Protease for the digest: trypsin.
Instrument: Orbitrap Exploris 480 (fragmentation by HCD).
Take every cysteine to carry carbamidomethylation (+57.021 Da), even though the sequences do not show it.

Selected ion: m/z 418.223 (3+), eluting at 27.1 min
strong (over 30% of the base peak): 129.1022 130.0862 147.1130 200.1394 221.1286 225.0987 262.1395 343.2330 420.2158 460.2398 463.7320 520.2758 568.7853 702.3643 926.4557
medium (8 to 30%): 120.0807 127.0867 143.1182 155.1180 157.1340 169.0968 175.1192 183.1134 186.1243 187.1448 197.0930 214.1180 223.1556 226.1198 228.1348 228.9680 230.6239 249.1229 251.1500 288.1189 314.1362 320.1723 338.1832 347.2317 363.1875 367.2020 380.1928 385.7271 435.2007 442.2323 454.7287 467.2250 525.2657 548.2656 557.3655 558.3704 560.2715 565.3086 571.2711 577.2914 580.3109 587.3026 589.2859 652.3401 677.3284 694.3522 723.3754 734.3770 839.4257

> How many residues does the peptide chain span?
The peptide is 11 residues long.

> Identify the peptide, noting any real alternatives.
VNISHLEPTDK [confident]

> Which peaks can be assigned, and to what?
147.1130 y1
262.1395 y2
363.1875 y3
460.2398 y4
230.6239 y4(2+)
589.2859 y5
702.3643 y6
839.4257 y7
420.2158 y7(2+)
926.4557 y8
463.7320 y8(2+)
520.2758 y9(2+)
577.2914 y10(2+)
214.1180 b2
129.1022 y1-H2O
130.0862 y1-NH3
442.2323 y4-H2O
571.2711 y5-H2O
454.7287 y8-H2O(2+)
568.7853 y10-NH3(2+)
197.0930 b2-NH3
186.1243 a2
200.1394 int NI-CO
223.1556 int HL-CO
225.0987 int SH
228.1348 int NI
251.1500 int HL
314.1362 int PTD
320.1723 int ISH-H2O
338.1832 int ISH
380.1928 int HLE
467.2250 int SHLE

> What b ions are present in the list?
b2.

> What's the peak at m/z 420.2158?
The ion y7(2+) gives the peak at m/z 420.2158; it corresponds to the last 7 residues (HLEPTDK), charge 2+.